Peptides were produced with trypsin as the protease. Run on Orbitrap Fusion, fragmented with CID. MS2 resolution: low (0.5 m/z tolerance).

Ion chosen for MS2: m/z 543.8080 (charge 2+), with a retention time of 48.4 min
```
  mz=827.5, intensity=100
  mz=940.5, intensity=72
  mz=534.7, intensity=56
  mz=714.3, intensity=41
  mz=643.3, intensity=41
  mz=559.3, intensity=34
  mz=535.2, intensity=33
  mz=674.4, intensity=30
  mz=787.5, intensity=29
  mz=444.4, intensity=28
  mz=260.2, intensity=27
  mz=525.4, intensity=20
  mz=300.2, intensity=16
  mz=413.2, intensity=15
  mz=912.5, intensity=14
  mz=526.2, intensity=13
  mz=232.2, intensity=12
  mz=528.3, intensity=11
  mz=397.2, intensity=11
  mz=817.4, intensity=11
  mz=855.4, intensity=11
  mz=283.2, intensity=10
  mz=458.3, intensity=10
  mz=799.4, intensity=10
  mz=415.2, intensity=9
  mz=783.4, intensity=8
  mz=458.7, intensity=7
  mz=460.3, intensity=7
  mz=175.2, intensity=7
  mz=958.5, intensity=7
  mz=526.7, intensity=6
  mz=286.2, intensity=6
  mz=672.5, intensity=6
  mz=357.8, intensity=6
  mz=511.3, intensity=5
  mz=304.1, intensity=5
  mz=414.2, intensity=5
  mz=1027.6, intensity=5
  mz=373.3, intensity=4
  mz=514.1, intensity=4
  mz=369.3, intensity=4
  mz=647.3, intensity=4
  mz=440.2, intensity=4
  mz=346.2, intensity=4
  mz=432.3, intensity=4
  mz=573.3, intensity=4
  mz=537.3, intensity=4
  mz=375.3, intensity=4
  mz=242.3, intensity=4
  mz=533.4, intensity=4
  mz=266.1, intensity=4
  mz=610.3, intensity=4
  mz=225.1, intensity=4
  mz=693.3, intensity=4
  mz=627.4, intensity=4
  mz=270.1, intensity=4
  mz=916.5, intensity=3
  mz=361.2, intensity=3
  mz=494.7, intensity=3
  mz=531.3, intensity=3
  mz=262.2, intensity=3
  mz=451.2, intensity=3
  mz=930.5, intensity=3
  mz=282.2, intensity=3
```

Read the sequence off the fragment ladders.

From precursor m/z 543.8080 and charge 2+, the neutral mass comes to 1085.601 Da.

Series: y; read from: C-terminus; start: water plus a proton (19.018):
y2 260.2: +241.2 = a mass that would fit K/Q + L/I
y3 373.3: +113.1 = L/I
y4 444.4: +71.1 = A
y5 573.3: +128.9 = E
y6 672.5: +99.2 = V
y8 930.5: +258.0 = possibly E + E
Gap between the last y ion and the whole peptide (MH+): 156.1 = R

Here is the b series, read from the N-terminus and starting from a proton (1.007):
b2 286.2: +285.2 = a mass that would fit E + R, or V + W
b3 415.2: +129.0 = E
b5 643.3: +228.1 = a mass that would fit D + L/I, or E + V, or M + P, or N + N
b6 714.3: +71.0 = A
b7 827.5: +113.2 = L/I
b8 940.5: +113.0 = L/I
Step from the last b ion to MH+ less water: 128.1 = K/Q

The complement of y 930.5 lies 129.1 from b 286.2: E

The peptide assignment is REEVEALLK, for which the calculated mass is 1085.608 Da. Telling L from I or K from Q takes more than these masses.

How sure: confident, 99%
Peak identities: 260.2 y2, 373.3 y3, 444.4 y4, 573.3 y5, 672.5 y6, 930.5 y8, 286.2 b2, 415.2 b3, 643.3 b5, 714.3 b6, 827.5 b7, 940.5 b8, 242.3 y2-H2O, 783.4 y7-H2O, 397.2 b3-H2O, 799.4 a7, 912.5 y8-H2O or a8, 534.7 parent-H2O 2+